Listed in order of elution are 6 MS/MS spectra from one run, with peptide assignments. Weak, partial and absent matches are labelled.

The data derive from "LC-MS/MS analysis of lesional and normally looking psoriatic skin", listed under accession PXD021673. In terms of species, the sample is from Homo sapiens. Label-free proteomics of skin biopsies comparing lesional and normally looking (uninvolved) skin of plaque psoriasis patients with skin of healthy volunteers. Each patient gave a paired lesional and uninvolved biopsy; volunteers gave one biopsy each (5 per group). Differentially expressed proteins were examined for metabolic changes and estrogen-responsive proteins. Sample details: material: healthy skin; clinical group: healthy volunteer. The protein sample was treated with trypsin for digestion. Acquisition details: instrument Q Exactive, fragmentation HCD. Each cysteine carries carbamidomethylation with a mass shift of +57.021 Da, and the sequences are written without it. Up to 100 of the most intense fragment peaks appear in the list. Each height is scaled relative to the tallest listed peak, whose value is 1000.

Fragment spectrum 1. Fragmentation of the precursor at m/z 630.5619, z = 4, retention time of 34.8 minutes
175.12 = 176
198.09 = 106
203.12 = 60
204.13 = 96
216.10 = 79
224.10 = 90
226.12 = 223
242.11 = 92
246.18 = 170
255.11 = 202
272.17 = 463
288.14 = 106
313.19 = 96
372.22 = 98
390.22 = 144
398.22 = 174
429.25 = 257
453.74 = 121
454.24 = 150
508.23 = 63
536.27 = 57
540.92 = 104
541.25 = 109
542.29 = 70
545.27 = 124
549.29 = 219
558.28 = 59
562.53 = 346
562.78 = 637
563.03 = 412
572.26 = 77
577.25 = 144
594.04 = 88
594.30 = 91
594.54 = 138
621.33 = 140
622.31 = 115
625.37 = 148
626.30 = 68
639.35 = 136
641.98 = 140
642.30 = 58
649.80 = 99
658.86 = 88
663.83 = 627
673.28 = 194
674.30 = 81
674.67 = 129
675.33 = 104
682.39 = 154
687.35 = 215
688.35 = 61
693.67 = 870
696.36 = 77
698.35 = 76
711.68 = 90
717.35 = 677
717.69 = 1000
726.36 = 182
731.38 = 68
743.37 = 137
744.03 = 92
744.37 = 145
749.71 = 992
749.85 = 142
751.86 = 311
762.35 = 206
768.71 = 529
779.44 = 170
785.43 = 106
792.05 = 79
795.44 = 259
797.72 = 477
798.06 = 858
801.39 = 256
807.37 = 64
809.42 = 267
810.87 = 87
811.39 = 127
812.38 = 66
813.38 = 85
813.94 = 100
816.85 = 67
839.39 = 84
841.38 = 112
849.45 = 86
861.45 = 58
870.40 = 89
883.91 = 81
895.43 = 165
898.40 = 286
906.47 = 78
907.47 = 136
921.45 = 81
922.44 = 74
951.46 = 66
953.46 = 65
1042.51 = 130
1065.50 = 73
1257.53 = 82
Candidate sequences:
1) GASGPAGVRGPNGDAGRP[Oxidation]GEP[Oxidation]GLMGPR: toss-up
2) GASGPAGVRGPNGDAGRP[Oxidation]GEPGLM[Oxidation]GPR: long shot
3) GASGPAGVRGPNGDAGRPGEP[Oxidation]GLM[Oxidation]GPR: long shot
Positional isomers that this scan does not fully resolve.
Marked peaks for the leading candidate: 175.12 (y1) | 198.09 (b3-H2O) | 216.10 (b3) | 224.10 (int(SGP-H2O)) | 226.12 (int(GPA)) | 242.11 (int(SGP)) | 255.11 (b4-H2O) | 272.17 (y2) | 454.24 (b11++) | 626.30 (prec-NH3++++) | 663.83 (y13++) | 674.67 (y20+++) | 693.67 (y21+++) | 717.35 (y22+++) | 717.69 (y22+++ iso1) | 726.36 (y7-NH3) | 749.71 (y23+++) | 749.85 (y15++) | 768.71 (y24+++) | 797.72 (y25+++) | 798.06 (y25+++ iso1) | 883.91 (y18++) | 907.47 (b11) | 953.46 (y19-NH3++) | 1042.51 (y10)

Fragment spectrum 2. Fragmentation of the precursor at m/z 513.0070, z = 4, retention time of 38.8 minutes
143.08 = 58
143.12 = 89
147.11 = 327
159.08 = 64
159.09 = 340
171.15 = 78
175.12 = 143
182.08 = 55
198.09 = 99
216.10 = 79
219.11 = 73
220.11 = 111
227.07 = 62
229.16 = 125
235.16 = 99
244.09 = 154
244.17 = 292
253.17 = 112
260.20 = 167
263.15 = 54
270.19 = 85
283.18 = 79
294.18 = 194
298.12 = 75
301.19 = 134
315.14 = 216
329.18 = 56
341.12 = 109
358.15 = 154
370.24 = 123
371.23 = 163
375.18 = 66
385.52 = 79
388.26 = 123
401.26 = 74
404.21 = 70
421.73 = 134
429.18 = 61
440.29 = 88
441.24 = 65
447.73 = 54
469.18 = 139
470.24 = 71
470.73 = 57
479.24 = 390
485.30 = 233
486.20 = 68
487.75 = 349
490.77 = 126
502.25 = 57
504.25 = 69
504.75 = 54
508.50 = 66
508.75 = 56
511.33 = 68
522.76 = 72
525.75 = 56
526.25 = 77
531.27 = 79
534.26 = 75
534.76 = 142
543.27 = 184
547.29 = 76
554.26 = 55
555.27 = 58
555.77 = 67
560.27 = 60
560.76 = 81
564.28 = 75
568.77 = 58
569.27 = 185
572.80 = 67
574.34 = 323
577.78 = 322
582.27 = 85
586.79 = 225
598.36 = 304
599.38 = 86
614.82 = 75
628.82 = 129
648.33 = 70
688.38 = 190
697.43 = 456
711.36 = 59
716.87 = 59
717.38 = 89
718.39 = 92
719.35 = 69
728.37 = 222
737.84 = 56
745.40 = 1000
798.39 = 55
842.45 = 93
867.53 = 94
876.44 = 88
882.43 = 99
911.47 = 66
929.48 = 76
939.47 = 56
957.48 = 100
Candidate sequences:
1) LRNKSNEDQSMGNWQIK as its M+1 isotope: near certain
Marked peaks: 147.11 (y1) | 159.09 (immonium W) | 198.09 (int(QS-H2O)) | 216.10 (int(QS)) | 244.09 (int(NE)) | 253.17 (b2-NH3) | 260.20 (y2) | 270.19 (b2) | 315.14 (int(WQ)) | 358.15 (int(GNW)) | 370.24 (y3-H2O) | 371.23 (y3-NH3) | 388.26 (y3) | 421.73 (b7++) | 470.24 (b8-H2O++) | 479.24 (b8++) | 508.50 (prec-NH3++++) | 534.26 (b9-H2O++) | 534.76 (b9-NH3++) | 543.27 (b9++) | 554.26 (b14+++) | 574.34 (y4) | 577.78 (b10-H2O++) | 586.79 (b10++) | 688.38 (y5) | 728.37 (y6-NH3) | 737.84 (b13++) | 745.40 (y6) | 842.45 (b7) | 876.44 (y7) | 929.48 (a8) | 939.47 (b8-H2O) | 957.48 (b8)

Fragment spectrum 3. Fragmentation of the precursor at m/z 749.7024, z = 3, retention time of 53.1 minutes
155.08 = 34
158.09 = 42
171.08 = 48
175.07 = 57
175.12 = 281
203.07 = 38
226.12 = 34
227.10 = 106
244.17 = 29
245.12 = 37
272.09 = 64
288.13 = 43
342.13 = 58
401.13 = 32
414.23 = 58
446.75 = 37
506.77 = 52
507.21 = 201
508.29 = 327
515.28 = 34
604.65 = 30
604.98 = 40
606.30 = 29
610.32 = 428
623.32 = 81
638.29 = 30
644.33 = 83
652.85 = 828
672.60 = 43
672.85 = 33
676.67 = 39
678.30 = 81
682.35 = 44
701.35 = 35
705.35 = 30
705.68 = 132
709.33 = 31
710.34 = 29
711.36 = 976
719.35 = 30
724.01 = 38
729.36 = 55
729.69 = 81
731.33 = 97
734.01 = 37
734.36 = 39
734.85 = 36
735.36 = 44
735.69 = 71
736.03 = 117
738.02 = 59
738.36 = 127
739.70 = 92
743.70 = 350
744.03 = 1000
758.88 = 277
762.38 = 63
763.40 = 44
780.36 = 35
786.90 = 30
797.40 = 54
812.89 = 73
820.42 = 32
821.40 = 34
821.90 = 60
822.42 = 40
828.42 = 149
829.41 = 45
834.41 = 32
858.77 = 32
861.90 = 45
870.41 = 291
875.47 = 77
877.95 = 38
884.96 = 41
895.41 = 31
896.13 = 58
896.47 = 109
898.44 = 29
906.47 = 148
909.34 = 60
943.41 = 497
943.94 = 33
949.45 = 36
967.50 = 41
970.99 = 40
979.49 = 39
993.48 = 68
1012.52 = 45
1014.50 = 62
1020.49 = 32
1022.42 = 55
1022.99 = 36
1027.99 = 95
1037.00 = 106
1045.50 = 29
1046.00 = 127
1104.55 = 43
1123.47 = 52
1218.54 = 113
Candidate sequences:
1) DSSEGVRPDGFAHIRDFVSR: near certain
Marked peaks: 158.09 (y1-NH3) | 175.07 (a2) | 175.12 (y1) | 203.07 (b2) | 245.12 (y2-NH3) | 272.09 (b3-H2O) | 401.13 (b4-H2O) | 446.75 (y7++) | 506.77 (y8-NH3++) | 508.29 (y4) | 515.28 (y8++) | 606.30 (y5-NH3) | 623.32 (y5) | 644.33 (y11-NH3++) | 652.85 (y11++) | 678.30 (b13++) | 682.35 (y18+++) | 701.35 (y12-H2O++) | 711.36 (y19+++) | 731.33 (b7) | 734.85 (b14++) | 743.70 (prec-H2O+++) | 744.03 (prec-NH3+++) | 758.88 (y13++) | 762.38 (y6-NH3) | 812.89 (b15++) | 828.42 (y14-NH3++) | 861.90 (b16-NH3++) | 870.41 (b16++) | 875.47 (y7-NH3) | 877.95 (y15-NH3++) | 906.47 (y16-NH3++) | 943.41 (b9) | 943.94 (b17++) | 970.99 (y17-NH3++) | 979.49 (y17++) | 993.48 (b18++) | 1012.52 (y8-NH3) | 1014.50 (y18-NH3++) | 1027.99 (b19-H2O++) | 1037.00 (b19++) | 1218.54 (b12)

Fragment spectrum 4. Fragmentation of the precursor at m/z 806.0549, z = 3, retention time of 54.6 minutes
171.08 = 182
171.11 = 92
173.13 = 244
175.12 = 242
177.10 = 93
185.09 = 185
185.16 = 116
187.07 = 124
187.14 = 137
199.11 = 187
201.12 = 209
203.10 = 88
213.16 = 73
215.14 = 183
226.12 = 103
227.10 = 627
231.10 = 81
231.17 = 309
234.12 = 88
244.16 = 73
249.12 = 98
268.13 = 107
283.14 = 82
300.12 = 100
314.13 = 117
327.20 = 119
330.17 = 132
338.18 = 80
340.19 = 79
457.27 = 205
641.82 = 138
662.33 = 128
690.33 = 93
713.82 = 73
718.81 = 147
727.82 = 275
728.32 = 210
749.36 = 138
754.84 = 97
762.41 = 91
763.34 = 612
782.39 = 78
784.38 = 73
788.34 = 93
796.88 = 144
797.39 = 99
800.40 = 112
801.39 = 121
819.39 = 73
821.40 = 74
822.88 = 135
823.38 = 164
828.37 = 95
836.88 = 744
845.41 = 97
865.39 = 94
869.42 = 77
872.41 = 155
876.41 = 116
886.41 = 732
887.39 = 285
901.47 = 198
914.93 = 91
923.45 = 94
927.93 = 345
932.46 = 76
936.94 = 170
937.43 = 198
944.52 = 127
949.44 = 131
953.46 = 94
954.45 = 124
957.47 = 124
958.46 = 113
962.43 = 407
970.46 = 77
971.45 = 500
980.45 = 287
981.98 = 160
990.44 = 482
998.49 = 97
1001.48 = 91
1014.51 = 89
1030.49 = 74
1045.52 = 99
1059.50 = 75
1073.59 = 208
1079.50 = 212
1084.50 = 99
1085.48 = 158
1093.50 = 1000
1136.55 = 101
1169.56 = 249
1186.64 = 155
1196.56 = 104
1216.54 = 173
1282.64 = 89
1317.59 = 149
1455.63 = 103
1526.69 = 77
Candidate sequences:
1) NFTGRNDANPETHAFVTSPEIV: near certain
Marked peaks: 173.13 (int(VT-CO)) | 185.09 (int(SP)) | 187.07 (int(DA)) | 199.11 (int(PE-CO)) | 201.12 (int(VT)) | 203.10 (int(ET-CO)) | 213.16 (y2-H2O) | 227.10 (int(PE)) | 231.10 (int(ET)) | 231.17 (y2) | 234.12 (a2) | 249.12 (int(FT)) | 283.14 (int(ANP)) | 314.13 (int(SPE)) | 340.19 (int(PEI)) | 457.27 (y4) | 690.33 (b6) | 718.81 (b13-H2O++) | 727.82 (b13++) | 763.34 (b14++) | 788.34 (b7-NH3) | 797.39 (y15-H2O++) | 828.37 (b15-NH3++) | 836.88 (b15++) | 876.41 (b8) | 886.41 (b16++) | 927.93 (b17-H2O++) | 936.94 (b17++) | 944.52 (y9-H2O) | 971.45 (b18-H2O++) | 980.45 (b18++) | 990.44 (b9) | 1084.50 (b20-H2O++) | 1093.50 (b20++) | 1216.54 (b11) | 1317.59 (b12)

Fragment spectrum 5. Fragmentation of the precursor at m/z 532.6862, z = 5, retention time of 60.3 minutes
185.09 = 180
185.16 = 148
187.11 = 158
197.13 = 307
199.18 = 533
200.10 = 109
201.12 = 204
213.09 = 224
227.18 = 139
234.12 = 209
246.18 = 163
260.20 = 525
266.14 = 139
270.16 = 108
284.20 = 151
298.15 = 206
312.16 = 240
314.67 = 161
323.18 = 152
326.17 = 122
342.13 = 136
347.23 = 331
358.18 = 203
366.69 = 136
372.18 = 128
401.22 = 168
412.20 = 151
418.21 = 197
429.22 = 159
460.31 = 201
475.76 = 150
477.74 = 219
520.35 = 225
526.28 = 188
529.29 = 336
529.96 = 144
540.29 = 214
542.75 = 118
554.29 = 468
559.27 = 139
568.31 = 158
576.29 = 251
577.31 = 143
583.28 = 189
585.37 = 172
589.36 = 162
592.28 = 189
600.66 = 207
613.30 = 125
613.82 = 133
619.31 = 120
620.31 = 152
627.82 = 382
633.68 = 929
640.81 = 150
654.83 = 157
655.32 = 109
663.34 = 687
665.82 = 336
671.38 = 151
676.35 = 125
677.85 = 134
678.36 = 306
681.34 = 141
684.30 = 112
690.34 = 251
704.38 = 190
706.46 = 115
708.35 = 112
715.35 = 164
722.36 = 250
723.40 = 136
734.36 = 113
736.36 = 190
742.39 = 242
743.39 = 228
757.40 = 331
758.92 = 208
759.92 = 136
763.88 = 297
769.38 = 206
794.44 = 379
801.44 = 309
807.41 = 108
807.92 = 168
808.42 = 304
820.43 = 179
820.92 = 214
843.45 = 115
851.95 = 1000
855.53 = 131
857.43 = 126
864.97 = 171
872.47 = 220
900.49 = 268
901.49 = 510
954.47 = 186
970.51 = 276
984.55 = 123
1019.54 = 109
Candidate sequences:
1) WKNFPSPVDAAFRQGHNSVFLIK as its M+1 isotope: near certain
Marked peaks: 260.20 (y2) | 298.15 (b2-NH3) | 312.16 (int(PVD)) | 372.18 (b6-NH3++) | 412.20 (b3-NH3) | 429.22 (b3) | 520.35 (y4) | 529.96 (y14+++) | 559.27 (b4-NH3) | 568.31 (y15+++) | 576.29 (b4) | 633.68 (y17+++) | 706.46 (y6) | 723.40 (y12++) | 758.92 (y13++) | 794.44 (y14++) | 843.45 (y15-NH3++) | 851.95 (y15++) | 857.43 (b7) | 901.49 (y16++)

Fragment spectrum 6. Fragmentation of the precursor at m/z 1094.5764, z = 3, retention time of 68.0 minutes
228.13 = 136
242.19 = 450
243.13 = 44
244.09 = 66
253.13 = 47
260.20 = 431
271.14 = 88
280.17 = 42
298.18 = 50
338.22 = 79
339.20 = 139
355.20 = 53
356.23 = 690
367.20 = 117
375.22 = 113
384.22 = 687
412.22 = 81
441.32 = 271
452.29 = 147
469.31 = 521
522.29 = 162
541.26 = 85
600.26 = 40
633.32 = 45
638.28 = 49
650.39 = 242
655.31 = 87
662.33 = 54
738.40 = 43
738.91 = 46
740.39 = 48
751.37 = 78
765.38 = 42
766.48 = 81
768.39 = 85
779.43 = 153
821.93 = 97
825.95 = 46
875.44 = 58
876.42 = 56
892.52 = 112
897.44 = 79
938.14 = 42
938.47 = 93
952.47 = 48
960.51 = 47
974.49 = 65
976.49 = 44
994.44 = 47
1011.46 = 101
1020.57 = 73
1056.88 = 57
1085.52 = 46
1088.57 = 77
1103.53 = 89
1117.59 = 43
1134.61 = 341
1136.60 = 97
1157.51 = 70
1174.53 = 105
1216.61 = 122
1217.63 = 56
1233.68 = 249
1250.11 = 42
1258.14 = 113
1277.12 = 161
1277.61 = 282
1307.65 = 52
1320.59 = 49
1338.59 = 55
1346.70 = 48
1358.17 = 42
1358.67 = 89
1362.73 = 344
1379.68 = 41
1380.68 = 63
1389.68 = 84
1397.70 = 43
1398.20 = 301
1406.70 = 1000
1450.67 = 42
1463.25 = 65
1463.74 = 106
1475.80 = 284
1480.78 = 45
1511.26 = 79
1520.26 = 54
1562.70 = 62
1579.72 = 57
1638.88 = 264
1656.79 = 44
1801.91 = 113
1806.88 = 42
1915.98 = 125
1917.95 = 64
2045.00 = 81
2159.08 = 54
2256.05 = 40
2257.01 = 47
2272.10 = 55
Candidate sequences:
1) LKNIPTVNENLENYYLEVNQLEKFDIK as its M+1 isotope: near certain
Marked peaks: 228.13 (int(NI)) | 242.19 (b2) | 243.13 (int(LE)) | 244.09 (int(NE)) | 260.20 (y2) | 280.17 (int(PTV-H2O)) | 298.18 (int(PTV)) | 338.22 (b3-H2O) | 339.20 (b3-NH3) | 356.23 (b3) | 375.22 (y3) | 412.22 (int(PTVN)) | 441.32 (a4) | 452.29 (b4-NH3) | 469.31 (b4) | 522.29 (y4) | 541.26 (int(PTVNE)) | 650.39 (y5) | 655.31 (int(PTVNEN)) | 738.40 (y12++) | 740.39 (b13++) | 766.48 (b7) | 779.43 (y6) | 821.93 (b14++) | 892.52 (y7) | 1020.57 (y8) | 1088.57 (prec-NH3+++) | 1117.59 (y9-NH3) | 1134.61 (y9) | 1136.60 (y18++) | 1233.68 (y10) | 1258.14 (y20++) | 1307.65 (y21++) | 1358.17 (y22++) | 1358.67 (y22++ iso1) | 1362.73 (y11) | 1397.70 (y23-H2O++) | 1398.20 (y23-NH3++) | 1406.70 (y23++) | 1463.25 (y24++) | 1475.80 (y12) | 1511.26 (b25++) | 1520.26 (y25++) | 1638.88 (y13) | 1801.91 (y14) | 1915.98 (y15) | 2045.00 (y16)